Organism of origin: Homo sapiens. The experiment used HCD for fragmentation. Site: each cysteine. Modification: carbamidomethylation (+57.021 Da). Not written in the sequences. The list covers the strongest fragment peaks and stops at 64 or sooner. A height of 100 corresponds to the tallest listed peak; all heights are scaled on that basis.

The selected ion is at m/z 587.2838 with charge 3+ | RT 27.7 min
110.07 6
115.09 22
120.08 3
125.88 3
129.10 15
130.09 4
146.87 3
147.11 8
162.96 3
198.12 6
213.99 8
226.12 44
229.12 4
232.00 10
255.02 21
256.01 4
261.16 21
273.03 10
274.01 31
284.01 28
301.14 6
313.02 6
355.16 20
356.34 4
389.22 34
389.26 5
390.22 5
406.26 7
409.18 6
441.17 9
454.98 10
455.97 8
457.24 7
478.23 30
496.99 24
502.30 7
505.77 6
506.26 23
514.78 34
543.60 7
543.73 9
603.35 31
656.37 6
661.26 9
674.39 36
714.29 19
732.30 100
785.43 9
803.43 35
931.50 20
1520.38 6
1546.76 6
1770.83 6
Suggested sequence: TSHDYGAPQEATLGANK
Confidence: 99%
Modified residues: none | Chemical formula: C74H114N22O28 | Theoretical neutral mass: 1758.8173 Da | Precursor error: +7.0 ppm | Share of listed intensity explained: 64% | Bonds covered: 11 of 16 | Protein: Peptidyl-prolyl cis-trans isomerase FKBP10 (FKBP10, Q96AY3) | Organism: Homo sapiens | Measured neutral mass: 1758.830 Da
What each peak is: y1 +K at 147.11 | y2 +N at 261.16 | y4 +GA at 389.22 | y5 +L at 502.30 | y6 +T at 603.35 | y7 +A at 674.39 | y8 +E at 803.43 | y9 +Q at 931.50 | y10^2+ +P at 514.78 | b4 at 441.17 | b6 +YG at 661.26 | b7 +A at 732.30 | b10^2+ +PQE at 543.73 | y1-H2O at 129.10 | y1-NH3 at 130.09 | y7-H2O at 656.37 | y8-H2O at 785.43 | y9-H2O^2+ at 457.24 | y10-H2O^2+ at 505.77 | y10-NH3^2+ at 506.26 | b7-H2O at 714.29 | internal PQ-CO at 198.12 | internal PQ at 226.12 | internal PQE at 355.16 | imm H at 110.07